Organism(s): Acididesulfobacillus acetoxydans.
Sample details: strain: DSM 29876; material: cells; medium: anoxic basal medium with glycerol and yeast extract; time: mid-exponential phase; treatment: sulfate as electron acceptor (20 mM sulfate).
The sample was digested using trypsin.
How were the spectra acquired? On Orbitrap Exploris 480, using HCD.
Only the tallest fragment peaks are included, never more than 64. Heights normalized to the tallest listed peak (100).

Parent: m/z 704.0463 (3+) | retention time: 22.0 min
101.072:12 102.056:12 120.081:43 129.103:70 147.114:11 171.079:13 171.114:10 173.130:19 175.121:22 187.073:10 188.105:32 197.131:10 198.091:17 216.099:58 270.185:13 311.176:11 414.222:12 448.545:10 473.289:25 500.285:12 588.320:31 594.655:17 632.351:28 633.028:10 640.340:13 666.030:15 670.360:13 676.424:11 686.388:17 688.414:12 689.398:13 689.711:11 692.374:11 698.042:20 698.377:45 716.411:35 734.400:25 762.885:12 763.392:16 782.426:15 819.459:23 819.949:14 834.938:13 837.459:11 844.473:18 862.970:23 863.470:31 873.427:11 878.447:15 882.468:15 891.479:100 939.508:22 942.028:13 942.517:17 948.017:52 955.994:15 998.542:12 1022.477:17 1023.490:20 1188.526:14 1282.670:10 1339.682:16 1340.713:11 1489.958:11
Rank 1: NTLGSGLKGSGFFQKDGQIR, 0.99
Monoisotopic mass: 2109.0967 Da
Precursor mass error: +9.6 ppm
Intensity explained: 62%
Cleavages seen: 13 of 19
Precursor neutral mass: 2109.117 Da
Order not fixed by the main ion series: G6-L7, S10-F13, G17-I19
Labelled peaks:
175.121,y1+
473.289,y4+
588.320,y5+
716.411,y6+
844.473,y7+
1282.670,y11+
1339.682,y12+
670.360,y12++
734.400,y13++
819.459,y15++
862.970,y16++
891.479,y17++
594.655,y17+++
948.017,y18++
632.351,y18+++
998.542,y19++
666.030,y19+++
216.099,b2+
414.222,y7-NH3++
782.426,y14-NH3++
882.468,y17-H2O++
939.508,y18-NH3++
198.091,b2-H2O+
311.176,b3-H2O+
188.105,a2+
698.042,precursor-H2O+++
698.377,precursor-NH3+++
171.114,internal LG
101.072,Imm-Q
120.081,Imm-F
863.470,y16++ 13C